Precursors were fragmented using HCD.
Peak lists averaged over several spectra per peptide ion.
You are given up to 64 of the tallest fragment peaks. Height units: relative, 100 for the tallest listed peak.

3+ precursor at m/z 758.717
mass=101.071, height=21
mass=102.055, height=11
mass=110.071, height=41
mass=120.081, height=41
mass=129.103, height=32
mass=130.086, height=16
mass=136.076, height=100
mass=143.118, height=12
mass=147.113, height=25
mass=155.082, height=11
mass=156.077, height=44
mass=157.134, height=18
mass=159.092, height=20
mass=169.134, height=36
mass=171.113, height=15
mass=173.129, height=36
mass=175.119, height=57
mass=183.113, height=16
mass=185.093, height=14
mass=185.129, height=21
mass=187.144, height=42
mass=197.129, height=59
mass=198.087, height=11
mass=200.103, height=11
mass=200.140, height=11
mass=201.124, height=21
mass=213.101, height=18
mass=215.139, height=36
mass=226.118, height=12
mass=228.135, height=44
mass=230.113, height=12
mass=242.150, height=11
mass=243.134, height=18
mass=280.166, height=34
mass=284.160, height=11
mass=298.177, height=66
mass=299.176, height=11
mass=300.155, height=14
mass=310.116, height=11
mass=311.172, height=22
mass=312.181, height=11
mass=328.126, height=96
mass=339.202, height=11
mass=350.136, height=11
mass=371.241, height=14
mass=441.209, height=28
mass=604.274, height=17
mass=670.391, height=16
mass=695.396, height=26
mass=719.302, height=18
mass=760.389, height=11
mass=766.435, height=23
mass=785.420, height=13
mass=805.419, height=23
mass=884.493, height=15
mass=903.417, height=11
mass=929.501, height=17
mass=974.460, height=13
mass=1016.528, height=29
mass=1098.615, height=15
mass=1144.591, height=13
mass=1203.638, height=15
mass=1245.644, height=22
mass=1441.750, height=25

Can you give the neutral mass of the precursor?
Neutral mass: 2273.129 Da; formula: (m/z − 1.00728) × 3.

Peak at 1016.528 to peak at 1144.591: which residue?
Between the peaks lies a gap of 128.063, matching glutamine (Q), for which the residue mass is 128.059.

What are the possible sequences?
INTLEMMPVTQSYAGLNVHR (confidence 99%)

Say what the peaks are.
175.119: y1+
312.181: y2+
695.396: y6+
766.435: y7+
929.501: y8+
1016.528: y9+
1144.591: y10+
1245.644: y11+
1441.750: y13+
228.135: b2+
311.172: b3-H2O+
200.140: a2+
242.150: internal-AGL
280.166: internal-PVT-H2O
298.177: internal-PVT
101.071: immonium Q
102.055: immonium E
110.071: immonium H
136.076: immonium Y
299.176: internal-PVT M+1